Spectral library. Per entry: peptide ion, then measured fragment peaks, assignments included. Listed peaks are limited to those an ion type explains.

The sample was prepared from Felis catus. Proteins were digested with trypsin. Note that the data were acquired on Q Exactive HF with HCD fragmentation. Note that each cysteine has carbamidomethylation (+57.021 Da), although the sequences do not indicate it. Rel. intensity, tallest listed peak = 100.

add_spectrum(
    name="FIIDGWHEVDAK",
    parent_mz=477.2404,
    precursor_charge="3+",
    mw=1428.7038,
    peakList=[(72.0816,6,"imm V"),(84.0450,2,"imm E-18"),(84.0815,19,"imm K-17"),(86.0972,100,"imm L/I"),(88.0398,1,"imm D"),(101.1075,1,"imm K"),(102.0554,2,"imm E"),(110.0718,22,"imm H"),(120.0812,99,"imm F"),(129.1025,25,"y1-18"),(130.0865,9,"y1-17"),(147.1130,17,"y1"),(159.0919,11,"imm W"),(200.1395,4,"y2-18"),(201.1233,5,"y2-17"),(218.1502,24,"y2"),(229.1192,3,"int. ID"),(233.1650,34,"a2"),(239.1135,2,"int. HE-28"),(249.0988,1,"int. HE-18"),(261.1597,3,"b2"),(267.1089,7,"int. HE"),(286.1404,2,"int. IDG"),(333.1766,2,"y3"),(348.1675,2,"int. HEV-18"),(349.6752,3,"y6(2+)"),(366.1783,1,"int. HEV"),(381.1649,2,"int. GWH"),(432.2464,3,"y4"),(471.2250,1,"y8(2+)"),(481.2057,7,"int. HEVD"),(496.1965,2,"int. DGWH"),(510.2101,2,"int. GWHE"),(528.7370,1,"y9(2+)"),(561.2888,3,"y5"),(698.3449,5,"y6")]
)
Confidence: 0.99

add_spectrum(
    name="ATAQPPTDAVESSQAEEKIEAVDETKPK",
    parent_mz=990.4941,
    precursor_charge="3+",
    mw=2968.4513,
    peakList=[(226.1189,100,"b3-18"),(226.1557,23,"y2-18"),(244.1308,9,"b3"),(244.1661,92,"y2"),(296.1239,7,"int. PTD-18"),(296.1610,12,"int. PPT"),(301.1516,22,"int. TAQ"),(314.1345,19,"int. PTD"),(314.1723,7,"int. IEA"),(344.1932,9,"a4"),(346.1255,8,"int. DET"),(354.1783,18,"b4-18"),(372.1878,28,"b4"),(372.2612,21,"y3"),(385.1726,23,"int. PTDA"),(411.1883,56,"int. PPTD"),(473.3076,21,"y4"),(482.2248,23,"int. PPTDA"),(484.2413,12,"int. PTDAV"),(581.2948,34,"int. PPTDAV"),(602.3536,28,"y5"),(717.3797,21,"y6"),(816.4492,10,"y7"),(887.4868,23,"y8"),(1009.5043,8,"y18(2+)"),(1009.9998,13,"y18(2+)+i"),(1016.5281,36,"y9"),(1094.5557,8,"y20(2+)"),(1095.0547,17,"y20(2+)+i"),(1129.6116,27,"y10"),(1257.7087,11,"y11"),(1258.7106,11,"y11+i"),(1290.6501,7,"y24-18(2+)"),(1291.1423,28,"y24-17(2+)"),(1299.6422,35,"y24(2+)"),(1386.7531,10,"y12"),(1387.7517,11,"y12+i"),(1515.7834,8,"y13"),(1516.7865,10,"y13+i"),(1586.8335,11,"y14"),(1888.9642,11,"y17"),(1889.9618,16,"y17+i"),(2017.9844,8,"y18"),(2018.9958,13,"y18+i")]
)
Confidence: 0.99